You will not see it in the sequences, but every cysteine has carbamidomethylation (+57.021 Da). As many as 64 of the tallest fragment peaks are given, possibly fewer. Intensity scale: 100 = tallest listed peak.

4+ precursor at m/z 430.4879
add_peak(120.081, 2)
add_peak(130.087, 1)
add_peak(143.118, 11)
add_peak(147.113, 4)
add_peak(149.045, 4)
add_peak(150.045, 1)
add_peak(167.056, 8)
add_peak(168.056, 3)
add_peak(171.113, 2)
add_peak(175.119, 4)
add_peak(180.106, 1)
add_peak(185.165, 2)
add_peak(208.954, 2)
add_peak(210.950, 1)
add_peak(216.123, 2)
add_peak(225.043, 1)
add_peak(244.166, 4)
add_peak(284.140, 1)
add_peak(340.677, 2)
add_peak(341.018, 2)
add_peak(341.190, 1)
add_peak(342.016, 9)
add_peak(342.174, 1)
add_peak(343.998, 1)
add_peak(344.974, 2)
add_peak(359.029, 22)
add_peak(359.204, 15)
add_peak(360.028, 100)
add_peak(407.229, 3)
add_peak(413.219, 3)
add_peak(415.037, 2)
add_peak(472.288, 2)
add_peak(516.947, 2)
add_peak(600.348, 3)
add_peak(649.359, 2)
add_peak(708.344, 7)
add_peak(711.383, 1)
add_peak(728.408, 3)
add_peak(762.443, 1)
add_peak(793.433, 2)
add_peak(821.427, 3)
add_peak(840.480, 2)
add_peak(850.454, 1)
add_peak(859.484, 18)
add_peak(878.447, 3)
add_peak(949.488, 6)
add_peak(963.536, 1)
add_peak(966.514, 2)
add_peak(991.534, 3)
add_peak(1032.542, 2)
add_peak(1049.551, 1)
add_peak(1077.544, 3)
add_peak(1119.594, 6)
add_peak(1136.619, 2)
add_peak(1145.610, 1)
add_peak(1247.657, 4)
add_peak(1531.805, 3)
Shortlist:
1) GIDALRDHLQQIPSR [confident]
Mods: none
Elemental formula: C73H123N25O23
Matched intensity: 22%
Bond coverage: 7 of 14
Precursor neutral mass: 1717.922 Da
Interpreted peaks: 175.119 y1, 359.204 y3, 180.106 y3^2, 472.288 y4, 600.348 y5, 728.408 y6, 516.947 y13^3, 171.113 b2, 878.447 b8, 991.534 b9, 1119.594 b10, 1247.657 b11, 341.190 y3-H2O, 342.174 y3-NH3, 711.383 y6-NH3, 1531.805 y13-NH3, 143.118 a2, 850.454 a8, 963.536 a9

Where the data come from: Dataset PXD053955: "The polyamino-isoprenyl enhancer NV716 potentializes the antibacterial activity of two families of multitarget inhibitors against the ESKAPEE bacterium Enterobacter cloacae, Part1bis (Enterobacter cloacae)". Sample species: Enterobacter cloacae. The digestion used trypsin. The mass spectrometer used for acquisition was Q Exactive Plus. The software merged each recognised isotope cluster into one peak at charge 1.